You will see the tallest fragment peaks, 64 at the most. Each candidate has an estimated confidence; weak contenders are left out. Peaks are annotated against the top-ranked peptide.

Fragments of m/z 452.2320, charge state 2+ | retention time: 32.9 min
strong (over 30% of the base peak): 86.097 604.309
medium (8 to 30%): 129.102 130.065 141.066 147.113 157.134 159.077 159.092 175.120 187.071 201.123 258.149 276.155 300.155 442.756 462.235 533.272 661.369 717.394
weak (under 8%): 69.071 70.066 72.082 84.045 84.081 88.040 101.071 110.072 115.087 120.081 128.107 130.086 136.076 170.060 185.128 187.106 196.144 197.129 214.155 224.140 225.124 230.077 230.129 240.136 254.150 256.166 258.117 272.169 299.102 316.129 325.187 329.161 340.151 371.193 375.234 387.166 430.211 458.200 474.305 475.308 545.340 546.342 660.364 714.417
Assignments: 147.113 (y1), 276.155 (y2), 462.235 (y3), 533.272 (y4), 604.309 (y5), 717.394 (y6), 187.071 (b2), 300.155 (b3), 371.193 (b4), 129.102 (y1-H2O), 130.086 (y1-NH3), 159.077 (a2), 157.134 (int. IA-CO), 185.128 (int. IA), 256.166 (int. IAA), 316.129 (int. WE), 329.161 (int. AAW), 387.166 (int. AWE), 458.200 (int. AAWE), 84.045 (imm E-H2O), 84.081 (imm K-NH3), 86.097 (imm L/I), 88.040 (imm D), 159.092 (imm W)
Candidate: ADIAAWEK - 99%
Modified residues: none; Calculated monoisotopic mass: 902.4498 Da; Precursor error: -0.4 ppm; Intensity explained: 63%; From protein: Short-chain oxidoreductase (FRAAL4427, Q0RHF9); Protein positions: 253-260; Protein's organism: Frankia alni; Measured neutral mass: 902.449 Da; Order taken from the database: A1-D2
Likely co-fragmented peptide: QLDAVSLR, 2+, precursor 451.26. Ions: 175.120 (y1), 375.234 (y3), 474.305 (y4), 545.340 (y5), 660.364 (y6)

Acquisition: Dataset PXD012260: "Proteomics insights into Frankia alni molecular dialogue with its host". In terms of species, the sample is from Frankia alni ACN14a. The sample: strain: ACN14a. Digest: trypsin. Instrument for these spectra: Q Exactive.